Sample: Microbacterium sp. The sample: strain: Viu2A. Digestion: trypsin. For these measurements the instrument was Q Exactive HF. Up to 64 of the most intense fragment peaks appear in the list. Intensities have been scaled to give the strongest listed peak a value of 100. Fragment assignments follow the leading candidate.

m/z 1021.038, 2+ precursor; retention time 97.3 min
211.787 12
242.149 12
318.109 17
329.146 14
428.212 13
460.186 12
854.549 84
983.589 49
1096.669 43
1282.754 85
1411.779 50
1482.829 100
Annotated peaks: 1482.829: y14; 1282.754: y12; 854.549: y8; 1411.779: y13; 983.589: y9; 1096.669: y10; 318.109: internal AMD; 242.149: internal AVA; 460.186: b5
Possible sequences:
1) AAMDAVAEGEIEPGTVIVIR (90%)
Mods: none
Calculated monoisotopic mass: 2040.0561 Da
Bonds covered: 7 of 19
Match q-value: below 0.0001
Protein: Dihydroxy-acid dehydratase (ilvD, A0ACD4B1S8)
Observed mass: 2040.061 Da